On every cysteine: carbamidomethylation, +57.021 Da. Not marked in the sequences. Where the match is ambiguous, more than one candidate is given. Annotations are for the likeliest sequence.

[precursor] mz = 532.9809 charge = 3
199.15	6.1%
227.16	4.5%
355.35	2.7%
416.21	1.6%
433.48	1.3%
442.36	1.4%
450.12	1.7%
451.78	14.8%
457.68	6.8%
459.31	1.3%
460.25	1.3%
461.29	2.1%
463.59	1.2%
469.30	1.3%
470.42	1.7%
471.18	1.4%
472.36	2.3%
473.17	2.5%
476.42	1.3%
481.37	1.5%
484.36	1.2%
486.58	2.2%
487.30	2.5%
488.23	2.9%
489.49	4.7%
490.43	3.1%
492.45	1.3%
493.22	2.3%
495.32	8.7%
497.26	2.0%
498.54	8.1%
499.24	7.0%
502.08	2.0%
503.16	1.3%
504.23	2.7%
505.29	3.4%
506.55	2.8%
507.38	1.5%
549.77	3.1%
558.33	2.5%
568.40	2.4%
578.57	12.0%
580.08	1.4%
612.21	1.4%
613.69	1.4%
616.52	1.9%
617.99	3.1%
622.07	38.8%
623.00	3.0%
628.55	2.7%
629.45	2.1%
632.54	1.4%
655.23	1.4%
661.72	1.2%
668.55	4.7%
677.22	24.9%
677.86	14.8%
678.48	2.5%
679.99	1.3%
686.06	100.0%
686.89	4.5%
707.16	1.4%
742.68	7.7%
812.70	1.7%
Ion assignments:
461.29 y5
558.33 y6
549.77 y11 2+
578.57 y12 2+
622.07 y13 2+
686.06 y14 2+
742.68 y15 2+
495.32 y15 3+
227.16 b2
355.35 b3
499.24 b5
451.78 y14-H2O 3+
199.15 a2
677.22 y14-H2O 2+ or y14-NH3 2+
Leading candidate: LLQSGAELVKPGASVK
Confidence: 99%
Runners-up: none
Elemental formula: C71H125N19O22
Mass error: -2.4 ppm
Bond coverage: 7 of 15
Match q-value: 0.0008
Source protein: Ig-like domain-containing protein (A0ABK0L3B2)
Precursor neutral mass: 1595.921 Da
Residues the ladder does not order: A6-K10, G12-K16

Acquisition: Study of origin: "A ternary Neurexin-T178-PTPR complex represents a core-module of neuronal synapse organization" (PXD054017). Species listed for the study: Mus musculus and Rattus norvegicus. Recorded for this sample: material: brain membrane fraction; treatment: affinity purification with anti-NLGN3; method: Orbitrap Elite, CID top10. Digested with trypsin. Fragmentation used: CID. The fragment scans are low resolution (about ±0.5 m/z).